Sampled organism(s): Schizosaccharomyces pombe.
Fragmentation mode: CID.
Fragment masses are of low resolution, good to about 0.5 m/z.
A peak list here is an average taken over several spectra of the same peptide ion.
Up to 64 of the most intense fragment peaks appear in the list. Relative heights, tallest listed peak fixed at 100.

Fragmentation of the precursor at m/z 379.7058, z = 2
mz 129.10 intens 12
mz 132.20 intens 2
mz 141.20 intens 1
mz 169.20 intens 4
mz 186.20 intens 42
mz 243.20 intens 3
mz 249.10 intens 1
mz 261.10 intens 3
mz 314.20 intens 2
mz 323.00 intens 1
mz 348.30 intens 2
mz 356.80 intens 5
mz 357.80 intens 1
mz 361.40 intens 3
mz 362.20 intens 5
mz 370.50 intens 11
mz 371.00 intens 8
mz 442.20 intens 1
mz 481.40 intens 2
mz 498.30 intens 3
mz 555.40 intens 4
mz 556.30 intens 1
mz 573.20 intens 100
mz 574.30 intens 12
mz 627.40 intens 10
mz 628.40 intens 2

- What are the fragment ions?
    132.20 y1
  169.20 b2-NH3
  186.20 b2
  243.20 y2-H2O
  261.10 y2
  371.00 parent-H2O++
  498.30 b5
  555.40 y5-H2O
  573.20 y5
  574.30 y5 isotope
  627.40 b6
  628.40 b6 isotope

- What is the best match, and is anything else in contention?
  - GKPSQEL - 95%